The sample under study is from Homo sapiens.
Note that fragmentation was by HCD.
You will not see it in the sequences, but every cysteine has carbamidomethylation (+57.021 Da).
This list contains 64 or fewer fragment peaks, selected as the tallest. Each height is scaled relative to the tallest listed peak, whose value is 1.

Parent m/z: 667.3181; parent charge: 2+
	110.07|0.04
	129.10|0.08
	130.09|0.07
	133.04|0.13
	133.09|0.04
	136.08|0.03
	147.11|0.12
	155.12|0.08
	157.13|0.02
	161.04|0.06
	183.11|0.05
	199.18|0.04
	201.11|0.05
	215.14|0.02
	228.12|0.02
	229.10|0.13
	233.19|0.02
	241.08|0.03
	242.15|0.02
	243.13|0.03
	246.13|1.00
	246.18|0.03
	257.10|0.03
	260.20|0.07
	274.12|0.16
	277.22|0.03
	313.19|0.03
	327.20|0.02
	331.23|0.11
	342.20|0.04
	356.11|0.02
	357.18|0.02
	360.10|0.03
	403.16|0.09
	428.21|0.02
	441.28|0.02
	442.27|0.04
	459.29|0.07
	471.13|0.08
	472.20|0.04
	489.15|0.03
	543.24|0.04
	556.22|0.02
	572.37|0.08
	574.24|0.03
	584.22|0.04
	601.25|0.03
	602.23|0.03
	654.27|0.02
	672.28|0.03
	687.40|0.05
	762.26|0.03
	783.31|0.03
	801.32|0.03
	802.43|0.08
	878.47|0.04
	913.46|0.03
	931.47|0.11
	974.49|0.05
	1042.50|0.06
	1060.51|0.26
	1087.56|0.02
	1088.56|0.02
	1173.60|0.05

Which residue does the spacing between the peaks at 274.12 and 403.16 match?
Taking the difference yields 129.04, in agreement with glutamate (E), residue mass 129.04.

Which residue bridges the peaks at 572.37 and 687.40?
Peak-to-peak difference 115.03; matches aspartate (D), residue mass 115.03.

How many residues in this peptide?
A total of 11 residues.

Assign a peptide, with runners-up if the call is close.
CLEEDDLQALK
Certainty: 99%
Close rivals: -

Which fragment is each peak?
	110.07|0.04 [unknown]
	129.10|0.08 [y(1)-H2O]
	130.09|0.07 [y(1)-NH3]
	133.04|0.13 [a(1)]
	133.09|0.04 [unknown]
	136.08|0.03 [unknown]
	147.11|0.12 [y(1)]
	155.12|0.08 [unknown]
	157.13|0.02 [unknown]
	161.04|0.06 [unknown]
	183.11|0.05 [unknown]
	199.18|0.04 [unknown]
	201.11|0.05 [unknown]
	215.14|0.02 [int LE-CO]
	228.12|0.02 [unknown]
	229.10|0.13 [unknown]
	233.19|0.02 [unknown]
	241.08|0.03 [unknown]
	242.15|0.02 [int LQ]
	243.13|0.03 [int LE]
	246.13|1.00 [a(2)]
	246.18|0.03 [unknown]
	257.10|0.03 [unknown]
	260.20|0.07 [y(2)]
	274.12|0.16 [b(2)]
	277.22|0.03 [unknown]
	313.19|0.03 [int LQA]
	327.20|0.02 [unknown]
	331.23|0.11 [y(3)]
	342.20|0.04 [unknown]
	356.11|0.02 [unknown]
	357.18|0.02 [int DLQ]
	360.10|0.03 [int EDD]
	403.16|0.09 [b(3)]
	428.21|0.02 [int DLQA]
	441.28|0.02 [y(4)-H2O]
	442.27|0.04 [y(4)-NH3]
	459.29|0.07 [y(4)]
	471.13|0.08 [unknown]
	472.20|0.04 [int DDLQ]
	489.15|0.03 [int EEDD]
	543.24|0.04 [unknown]
	556.22|0.02 [unknown]
	572.37|0.08 [y(5)]
	574.24|0.03 [unknown]
	584.22|0.04 [unknown]
	601.25|0.03 [unknown]
	602.23|0.03 [unknown]
	654.27|0.02 [unknown]
	672.28|0.03 [unknown]
	687.40|0.05 [y(6)]
	762.26|0.03 [b(6)]
	783.31|0.03 [unknown]
	801.32|0.03 [unknown]
	802.43|0.08 [y(7)]
	878.47|0.04 [unknown]
	913.46|0.03 [y(8)-H2O]
	931.47|0.11 [y(8)]
	974.49|0.05 [unknown]
	1042.50|0.06 [y(9)-H2O]
	1060.51|0.26 [y(9)]
	1087.56|0.02 [unknown]
	1088.56|0.02 [unknown]
	1173.60|0.05 [y(10)]

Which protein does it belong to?
Protein transport protein Sec23B (SEC23B, Q15437), residues 138 to 148.

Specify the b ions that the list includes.
b2, b3 and b6.

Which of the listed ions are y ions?
y1, y2, y3, y4, y5, y6, y7, y8, y9 and y10.